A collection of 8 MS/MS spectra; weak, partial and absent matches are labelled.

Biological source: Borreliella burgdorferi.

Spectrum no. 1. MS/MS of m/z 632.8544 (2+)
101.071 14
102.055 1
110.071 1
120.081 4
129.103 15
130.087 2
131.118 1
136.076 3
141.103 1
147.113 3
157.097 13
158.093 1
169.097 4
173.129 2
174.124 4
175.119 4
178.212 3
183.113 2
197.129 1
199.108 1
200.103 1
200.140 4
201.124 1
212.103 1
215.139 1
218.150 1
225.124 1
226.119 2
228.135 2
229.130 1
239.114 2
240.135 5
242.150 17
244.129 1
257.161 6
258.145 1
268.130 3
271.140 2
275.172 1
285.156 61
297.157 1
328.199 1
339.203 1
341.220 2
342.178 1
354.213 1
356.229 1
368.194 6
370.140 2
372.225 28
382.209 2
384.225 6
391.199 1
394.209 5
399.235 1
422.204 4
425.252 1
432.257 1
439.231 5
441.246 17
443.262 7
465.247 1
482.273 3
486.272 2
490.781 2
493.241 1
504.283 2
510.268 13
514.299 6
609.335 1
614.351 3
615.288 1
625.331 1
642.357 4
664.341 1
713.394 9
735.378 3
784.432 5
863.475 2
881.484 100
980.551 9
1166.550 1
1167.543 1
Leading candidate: [Acetyl]-LQ[Deamidated]VPAAQAAPGAK
Assignment confidence: 0.85
Next best: something else, 0.15
Elemental formula: C56H93N15O18 | Calculated monoisotopic mass: 1263.6823 Da | Observed mass: 1263.694 Da
Peak labels: 101.071 Imm-Q | 129.103 y1-H2O | 130.087 y1-NH3 | 141.103 internal-PA-CO | 147.113 y1 | 169.097 internal-PA | 197.129 internal-VP | 200.103 internal-AQ | 200.140 y2-H2O | 201.124 y2-NH3 | 218.150 y2 | 226.119 internal-APG | 240.135 internal-PAA | 257.161 y3-H2O | 258.145 y3-NH3 | 271.140 internal-AAQ | 275.172 y3 | 297.157 internal-AAPG | 339.203 internal-VPAA | 342.178 internal-AAQA | 354.213 y4-H2O | 368.194 internal-PAAQ | 372.225 y4 | 439.231 internal-PAAQA | 441.246 y10^2+ | 443.262 y5 | 490.781 y11^2+ | 510.268 internal-PAAQAA | 514.299 y6 | 625.331 y7-NH3 | 642.357 y7 | 713.394 y8 | 784.432 y9 | 881.484 y10 | 980.551 y11

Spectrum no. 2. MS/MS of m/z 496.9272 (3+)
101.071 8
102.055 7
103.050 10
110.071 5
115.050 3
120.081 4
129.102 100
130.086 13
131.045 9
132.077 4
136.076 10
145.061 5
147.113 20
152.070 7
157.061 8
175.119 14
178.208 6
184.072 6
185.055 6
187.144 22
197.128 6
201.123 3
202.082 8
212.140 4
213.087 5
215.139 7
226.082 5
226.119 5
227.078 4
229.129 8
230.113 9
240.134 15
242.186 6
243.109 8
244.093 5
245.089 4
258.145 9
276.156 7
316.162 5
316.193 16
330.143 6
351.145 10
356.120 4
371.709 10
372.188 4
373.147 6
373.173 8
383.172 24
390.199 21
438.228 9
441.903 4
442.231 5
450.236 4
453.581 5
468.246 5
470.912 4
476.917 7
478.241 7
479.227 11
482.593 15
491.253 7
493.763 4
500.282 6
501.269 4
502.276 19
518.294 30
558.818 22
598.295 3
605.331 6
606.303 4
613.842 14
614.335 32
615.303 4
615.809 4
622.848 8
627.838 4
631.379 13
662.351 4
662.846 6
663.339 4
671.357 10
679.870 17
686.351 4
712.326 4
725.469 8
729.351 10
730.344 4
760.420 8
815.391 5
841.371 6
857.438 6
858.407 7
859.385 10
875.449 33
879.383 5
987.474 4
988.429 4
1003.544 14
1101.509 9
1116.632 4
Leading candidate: [Acetyl]-SNQLKDEIKNEK selected as M+1
Assignment confidence: 0.70
Next best: [Acetyl]-SNQ[Deamidated]LKDEIKNEK, 0.15; [Acetyl]-SN[Deamidated]QLKDEIKNEK, 0.15
Observed mass: 1487.760 Da (M+1 peak)
Peak labels for the first candidate: 101.071 Imm-Q | 102.055 a1 | 129.102 y1-H2O | 130.086 y1-NH3 | 147.113 y1 | 226.082 b2-H2O | 242.186 internal-LK | 243.109 internal-NQ | 244.093 b2 | 258.145 y2-H2O | 276.156 y2 | 316.193 y5^2+ | 371.709 y6-H2O^2+ | 372.188 y3-H2O | 373.173 y3-NH3 | 390.199 y3 | 438.228 y7^2+ | 453.581 y11^3+ | 493.763 y8-NH3^2+ | 500.282 y4-H2O | 501.269 y4-NH3 | 502.276 y8^2+ | 518.294 y4 | 558.818 y9^2+ | 613.842 y10-H2O^2+ | 614.335 y10-H2O^2+ iso1 | 622.848 y10^2+ | 631.379 y5 | 679.870 y11^2+ | 760.420 y6 | 857.438 y7-H2O | 875.449 y7 | 1003.544 y8 | 1116.632 y9

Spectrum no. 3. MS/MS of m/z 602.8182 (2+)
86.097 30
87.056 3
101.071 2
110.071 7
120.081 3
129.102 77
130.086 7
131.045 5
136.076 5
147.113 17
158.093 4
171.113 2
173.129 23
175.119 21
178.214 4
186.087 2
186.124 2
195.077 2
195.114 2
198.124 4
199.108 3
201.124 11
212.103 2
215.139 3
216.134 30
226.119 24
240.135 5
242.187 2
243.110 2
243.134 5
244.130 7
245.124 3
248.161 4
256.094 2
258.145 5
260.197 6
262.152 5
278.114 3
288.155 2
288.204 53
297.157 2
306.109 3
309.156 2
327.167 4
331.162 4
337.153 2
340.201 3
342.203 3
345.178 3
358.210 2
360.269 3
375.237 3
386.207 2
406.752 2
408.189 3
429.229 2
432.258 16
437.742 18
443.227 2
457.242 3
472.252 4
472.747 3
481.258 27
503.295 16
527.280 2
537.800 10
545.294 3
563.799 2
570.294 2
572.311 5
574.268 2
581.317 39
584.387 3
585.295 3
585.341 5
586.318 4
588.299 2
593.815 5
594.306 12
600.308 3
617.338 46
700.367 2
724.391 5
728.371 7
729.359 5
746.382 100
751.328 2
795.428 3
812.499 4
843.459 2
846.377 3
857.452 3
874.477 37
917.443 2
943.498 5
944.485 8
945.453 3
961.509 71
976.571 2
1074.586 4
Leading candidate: [Acetyl]-SLSKENAGLSR selected as M+1
Assignment confidence: 0.90
Elemental formula: C49H86N16O19 | Calculated monoisotopic mass: 1202.6255 Da | Observed mass: 1203.622 Da (M+1 peak)
Peak labels: 86.097 Imm-L/I | 87.056 Imm-N | 158.093 y1-NH3 | 171.113 internal-GL | 173.129 internal-LS-CO | 175.119 y1 | 186.087 internal-NA | 198.124 internal-SK-H2O | 201.124 internal-LS | 215.139 a2 | 216.134 internal-SK | 240.135 internal-KE-H2O | 243.110 internal-NAG | 243.134 b2 | 245.124 y2-NH3 | 258.145 internal-KE | 262.152 y2 | 327.167 internal-SKE-H2O | 345.178 internal-SKE | 358.210 y3-NH3 | 375.237 y3 | 429.229 y8-NH3^2+ | 432.258 y4 | 437.742 y8^2+ | 443.227 internal-KENA | 472.252 y9-H2O^2+ | 472.747 y9-NH3^2+ | 481.258 y9^2+ | 503.295 y5 | 537.800 y10^2+ | 600.308 y6-NH3 | 617.338 y6 | 728.371 y7-H2O | 729.359 y7-NH3 | 746.382 y7 | 857.452 y8-NH3 | 874.477 y8 | 943.498 y9-H2O | 944.485 y9-NH3 | 961.509 y9 | 1074.586 y10

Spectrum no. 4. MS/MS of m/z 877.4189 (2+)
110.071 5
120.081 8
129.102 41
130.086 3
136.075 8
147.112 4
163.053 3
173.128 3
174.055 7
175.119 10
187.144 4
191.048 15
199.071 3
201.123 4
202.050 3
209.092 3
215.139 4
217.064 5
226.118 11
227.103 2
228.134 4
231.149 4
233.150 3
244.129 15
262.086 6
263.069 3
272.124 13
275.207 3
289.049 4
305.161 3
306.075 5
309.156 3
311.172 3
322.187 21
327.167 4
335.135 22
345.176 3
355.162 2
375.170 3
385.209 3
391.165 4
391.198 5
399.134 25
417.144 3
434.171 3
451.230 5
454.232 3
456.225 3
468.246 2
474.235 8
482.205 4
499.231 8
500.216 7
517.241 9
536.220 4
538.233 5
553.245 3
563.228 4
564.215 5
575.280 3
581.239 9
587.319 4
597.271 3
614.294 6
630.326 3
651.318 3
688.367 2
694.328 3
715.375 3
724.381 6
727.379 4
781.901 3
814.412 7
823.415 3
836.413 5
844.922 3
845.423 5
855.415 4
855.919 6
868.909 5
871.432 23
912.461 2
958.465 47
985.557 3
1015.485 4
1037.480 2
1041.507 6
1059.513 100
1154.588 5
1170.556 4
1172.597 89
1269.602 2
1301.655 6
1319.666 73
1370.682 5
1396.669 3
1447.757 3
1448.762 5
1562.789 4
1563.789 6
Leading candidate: [Acetyl]-M[Oxidation]DKFLTSGSLYEFR selected as M+2
Assignment confidence: 0.99
Elemental formula: C79H118N18O25S | Calculated monoisotopic mass: 1750.8236 Da | Observed mass: 1752.823 Da (M+2 peak)
Peak labels: 120.081 Imm-F | 136.075 Imm-Y | 173.128 internal-SL-CO | 175.119 y1 | 187.144 internal-LT-CO | 201.123 internal-SL | 215.139 internal-LT | 244.129 internal-DK | 305.161 y2-NH3 | 322.187 y2 | 345.176 internal-SGSL | 391.198 internal-DKF | 451.230 y3 | 597.271 y4-NH3 | 614.294 y4 | 715.375 y12-H2O^2+ | 724.381 y12^2+ | 727.379 y5 | 781.901 y13^2+ | 814.412 y6 | 871.432 y7 | 958.465 y8 | 1041.507 y9-H2O | 1059.513 y9 | 1154.588 y10-H2O | 1172.597 y10 | 1319.666 y11 | 1447.757 y12 | 1448.762 y12 iso1 | 1562.789 y13 | 1563.789 y13 iso1

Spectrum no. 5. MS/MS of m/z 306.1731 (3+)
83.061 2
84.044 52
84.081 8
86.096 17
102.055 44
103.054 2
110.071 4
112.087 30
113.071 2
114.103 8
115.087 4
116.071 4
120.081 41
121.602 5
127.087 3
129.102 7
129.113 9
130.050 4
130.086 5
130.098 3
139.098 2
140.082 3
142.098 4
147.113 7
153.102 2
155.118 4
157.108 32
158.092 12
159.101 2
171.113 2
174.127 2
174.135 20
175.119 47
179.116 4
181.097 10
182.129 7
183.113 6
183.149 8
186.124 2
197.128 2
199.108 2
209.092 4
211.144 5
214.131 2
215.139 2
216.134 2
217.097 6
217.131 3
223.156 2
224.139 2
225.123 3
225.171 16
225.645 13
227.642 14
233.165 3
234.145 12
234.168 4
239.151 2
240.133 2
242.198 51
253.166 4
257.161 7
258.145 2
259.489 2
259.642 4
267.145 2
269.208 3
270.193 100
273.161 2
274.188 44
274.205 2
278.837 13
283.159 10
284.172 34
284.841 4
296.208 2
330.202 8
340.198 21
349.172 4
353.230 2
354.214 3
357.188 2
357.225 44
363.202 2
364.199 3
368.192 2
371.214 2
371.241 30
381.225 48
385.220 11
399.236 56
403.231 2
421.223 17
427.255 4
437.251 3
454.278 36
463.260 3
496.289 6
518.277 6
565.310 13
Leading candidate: RIEPM[Oxidation]VR
Assignment confidence: 0.99
Elemental formula: C38H69N13O11S | Calculated monoisotopic mass: 915.4960 Da | Observed mass: 915.497 Da
Peak labels: 84.044 Imm-E-H2O | 86.096 Imm-L/I | 102.055 Imm-E | 112.087 Imm-R-NH3 | 127.087 b2-NH3^2+ | 129.113 a1 | 157.108 y1-H2O | 158.092 y1-NH3 | 175.119 y1 | 227.642 y4-CH4SO^2+ | 240.133 b4-NH3^2+ | 242.198 a2 | 253.166 b2-NH3 | 257.161 y2-NH3 | 259.642 y4^2+ | 270.193 b2 | 274.188 y2 | 284.841 p-CH4SO^3+ | 357.225 y3-CH4SO | 371.241 a3 | 381.225 b3-H2O | 399.236 b3 | 421.223 y3 | 454.278 y4-CH4SO | 496.289 b4 | 518.277 y4

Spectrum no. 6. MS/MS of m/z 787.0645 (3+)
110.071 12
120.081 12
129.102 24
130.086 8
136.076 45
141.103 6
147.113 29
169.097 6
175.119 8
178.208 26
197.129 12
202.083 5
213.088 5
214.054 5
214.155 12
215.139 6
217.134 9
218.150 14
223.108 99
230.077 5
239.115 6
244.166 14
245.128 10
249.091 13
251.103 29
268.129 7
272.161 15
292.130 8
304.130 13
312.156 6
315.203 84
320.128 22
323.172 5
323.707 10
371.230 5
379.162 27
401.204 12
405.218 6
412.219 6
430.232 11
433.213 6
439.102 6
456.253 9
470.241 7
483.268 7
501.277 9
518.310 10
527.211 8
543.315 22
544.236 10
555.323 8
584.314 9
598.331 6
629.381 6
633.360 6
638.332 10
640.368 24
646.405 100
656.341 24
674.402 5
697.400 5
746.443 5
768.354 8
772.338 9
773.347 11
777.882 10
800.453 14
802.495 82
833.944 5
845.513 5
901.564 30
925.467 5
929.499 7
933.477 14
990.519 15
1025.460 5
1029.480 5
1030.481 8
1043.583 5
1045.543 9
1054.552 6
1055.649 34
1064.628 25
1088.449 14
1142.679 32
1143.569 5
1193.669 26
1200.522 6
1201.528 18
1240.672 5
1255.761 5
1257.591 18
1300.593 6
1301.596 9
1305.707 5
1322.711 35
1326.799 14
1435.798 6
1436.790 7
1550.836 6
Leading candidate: none found
Observed mass: 2358.172 Da

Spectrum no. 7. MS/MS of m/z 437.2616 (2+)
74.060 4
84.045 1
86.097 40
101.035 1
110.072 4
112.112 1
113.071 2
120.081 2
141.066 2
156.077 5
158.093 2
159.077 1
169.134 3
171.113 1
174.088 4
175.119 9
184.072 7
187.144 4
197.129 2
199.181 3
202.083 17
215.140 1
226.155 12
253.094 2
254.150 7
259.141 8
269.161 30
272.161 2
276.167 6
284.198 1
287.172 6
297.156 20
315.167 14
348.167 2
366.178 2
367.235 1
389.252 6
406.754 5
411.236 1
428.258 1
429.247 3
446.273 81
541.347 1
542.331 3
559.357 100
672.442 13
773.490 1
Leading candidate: [Acetyl]-GTIIGITR selected as M+1
Assignment confidence: 0.90
Elemental formula: C38H69N11O12 | Calculated monoisotopic mass: 871.5127 Da | Observed mass: 872.509 Da (M+1 peak)
Peak labels: 74.060 Imm-T | 86.097 Imm-L/I | 158.093 y1-NH3 | 171.113 internal-IG | 175.119 y1 | 187.144 internal-TI-CO | 197.129 internal-TI-H2O | 215.140 internal-TI | 254.150 internal-GIT-H2O | 259.141 y2-NH3 | 272.161 internal-GIT | 276.167 y2 | 284.198 internal-IIG | 389.252 y3 | 428.258 y4-H2O | 429.247 y4-NH3 | 446.273 y4 | 541.347 y5-H2O | 542.331 y5-NH3 | 559.357 y5 | 672.442 y6 | 773.490 y7

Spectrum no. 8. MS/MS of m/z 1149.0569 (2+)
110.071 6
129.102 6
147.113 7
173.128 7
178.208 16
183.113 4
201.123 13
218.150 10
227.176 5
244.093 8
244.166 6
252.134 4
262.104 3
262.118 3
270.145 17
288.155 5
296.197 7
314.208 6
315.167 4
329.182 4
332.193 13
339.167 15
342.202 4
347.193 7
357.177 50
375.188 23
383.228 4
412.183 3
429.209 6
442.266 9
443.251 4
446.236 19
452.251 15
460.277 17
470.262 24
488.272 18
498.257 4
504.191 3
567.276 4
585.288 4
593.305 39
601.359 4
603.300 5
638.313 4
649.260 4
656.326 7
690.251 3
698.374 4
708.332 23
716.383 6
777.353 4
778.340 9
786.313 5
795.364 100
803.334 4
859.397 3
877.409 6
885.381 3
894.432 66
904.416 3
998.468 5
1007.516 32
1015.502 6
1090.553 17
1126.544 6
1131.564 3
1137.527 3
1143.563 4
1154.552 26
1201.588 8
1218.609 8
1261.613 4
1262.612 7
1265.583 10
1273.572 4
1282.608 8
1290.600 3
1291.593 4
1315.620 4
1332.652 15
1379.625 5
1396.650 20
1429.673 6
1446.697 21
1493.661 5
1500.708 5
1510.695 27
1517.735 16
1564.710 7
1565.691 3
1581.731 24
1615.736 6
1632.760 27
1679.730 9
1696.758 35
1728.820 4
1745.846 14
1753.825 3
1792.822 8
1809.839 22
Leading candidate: ISSSILDANNQM[Oxidation]IVSDFNNAK
Assignment confidence: 0.99
Elemental formula: C96H157N27O36S | Calculated monoisotopic mass: 2296.1005 Da | Observed mass: 2296.099 Da
Peak labels: 129.102 y1-H2O | 147.113 y1 | 173.128 a2 | 183.113 b2-H2O | 201.123 b2 | 218.150 y2 | 227.176 internal-IL | 244.093 internal-SSS-H2O | 262.104 internal-SSS | 262.118 internal-FN | 270.145 b3-H2O | 288.155 b3 | 296.197 internal-SIL-H2O | 314.208 internal-SIL | 315.167 y3-NH3 | 332.193 y3 | 342.202 internal-ILD | 347.193 a4 | 357.177 b4-H2O | 375.188 b4 | 429.209 y4-NH3 | 446.236 y4 | 460.277 a5 | 470.262 b5-H2O | 488.272 b5 | 504.191 internal-NNQM[Oxidation] | 593.305 y5 | 601.359 b6 | 698.374 b7-H2O | 708.332 y6 | 716.383 b7 | 777.353 y7-H2O | 778.340 y7-NH3 | 795.364 y7 | 877.409 y8-NH3 | 894.432 y8 | 1007.516 y9 | 1015.502 b10 | 1090.553 y10-CH4SO | 1126.544 b11-NH3 | 1137.527 y10-NH3 | 1143.563 b11 | 1154.552 y10 | 1218.609 y11-CH4SO | 1262.612 a12 | 1265.583 y11-NH3 | 1273.572 b12-NH3 | 1282.608 y11 | 1290.600 b12 | 1291.593 b12 iso1 | 1332.652 y12-CH4SO | 1379.625 y12-NH3 | 1396.650 y12 | 1446.697 y13-CH4SO | 1493.661 y13-NH3 | 1510.695 y13 | 1517.735 y14-CH4SO | 1564.710 y14-NH3 | 1565.691 y14-NH3 iso1 | 1581.731 y14 | 1632.760 y15-CH4SO | 1679.730 y15-NH3 | 1696.758 y15 | 1745.846 y16-CH4SO | 1792.822 y16-NH3 | 1809.839 y16